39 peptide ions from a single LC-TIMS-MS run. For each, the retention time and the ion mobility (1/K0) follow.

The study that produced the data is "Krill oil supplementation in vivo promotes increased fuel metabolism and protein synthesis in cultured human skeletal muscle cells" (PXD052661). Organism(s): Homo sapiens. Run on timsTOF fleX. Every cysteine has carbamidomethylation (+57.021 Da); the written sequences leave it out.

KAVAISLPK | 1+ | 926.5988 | 16.3 min | 1.274
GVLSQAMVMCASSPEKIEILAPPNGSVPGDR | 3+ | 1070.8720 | 43.3 min | 0.989
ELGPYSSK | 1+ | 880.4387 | 10.4 min | 1.242
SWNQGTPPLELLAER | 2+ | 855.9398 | 41.3 min | 0.989
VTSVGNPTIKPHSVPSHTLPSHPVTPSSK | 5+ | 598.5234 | 16.3 min | 0.859
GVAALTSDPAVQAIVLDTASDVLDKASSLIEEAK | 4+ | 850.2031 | 65.3 min | 0.966
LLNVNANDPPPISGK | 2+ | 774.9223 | 25.0 min | 0.963
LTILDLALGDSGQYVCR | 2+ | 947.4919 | 52.9 min | 1.035
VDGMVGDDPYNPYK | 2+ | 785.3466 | 23.8 min | 0.933
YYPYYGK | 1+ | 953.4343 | 14.3 min | 1.269
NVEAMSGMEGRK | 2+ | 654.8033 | 9.9 min | 0.869
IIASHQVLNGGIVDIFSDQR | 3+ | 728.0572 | 39.6 min | 0.924
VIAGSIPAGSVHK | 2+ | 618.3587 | 13.8 min | 0.893
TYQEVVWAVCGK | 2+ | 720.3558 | 29.3 min | 0.951
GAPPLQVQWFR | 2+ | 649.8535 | 37.1 min | 0.860
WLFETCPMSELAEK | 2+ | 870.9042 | 43.4 min | 0.993
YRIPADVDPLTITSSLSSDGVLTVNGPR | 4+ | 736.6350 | 50.6 min | 0.866
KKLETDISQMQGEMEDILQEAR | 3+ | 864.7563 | 42.1 min | 0.907
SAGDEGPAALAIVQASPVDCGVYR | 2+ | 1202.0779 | 40.2 min | 1.150
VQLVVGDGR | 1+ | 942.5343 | 17.2 min | 1.269
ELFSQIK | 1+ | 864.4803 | 21.4 min | 1.239
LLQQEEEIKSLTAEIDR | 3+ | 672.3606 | 34.4 min | 0.871
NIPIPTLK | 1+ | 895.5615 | 29.5 min | 1.259
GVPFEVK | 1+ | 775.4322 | 19.5 min | 1.150
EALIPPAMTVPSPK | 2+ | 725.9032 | 34.6 min | 0.949
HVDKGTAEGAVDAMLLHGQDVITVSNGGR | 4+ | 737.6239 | 33.8 min | 0.934
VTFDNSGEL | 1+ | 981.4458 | 26.3 min | 1.272
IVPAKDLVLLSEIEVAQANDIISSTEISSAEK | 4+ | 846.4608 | 58.0 min | 0.912
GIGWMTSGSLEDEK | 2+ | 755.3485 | 29.7 min | 0.928
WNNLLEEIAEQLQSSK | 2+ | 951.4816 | 57.9 min | 1.026
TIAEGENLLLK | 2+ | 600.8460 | 27.4 min | 0.859
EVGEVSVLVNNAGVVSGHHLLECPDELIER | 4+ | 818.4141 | 43.0 min | 0.906
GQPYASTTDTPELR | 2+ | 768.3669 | 18.1 min | 0.936
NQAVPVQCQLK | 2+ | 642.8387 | 15.3 min | 0.861
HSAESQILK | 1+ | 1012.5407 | 8.1 min | 1.276
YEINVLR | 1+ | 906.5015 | 23.4 min | 1.246
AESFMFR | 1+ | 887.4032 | 22.3 min | 1.257
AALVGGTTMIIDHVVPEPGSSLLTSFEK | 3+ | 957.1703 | 53.6 min | 1.001
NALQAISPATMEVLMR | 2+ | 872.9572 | 46.8 min | 1.003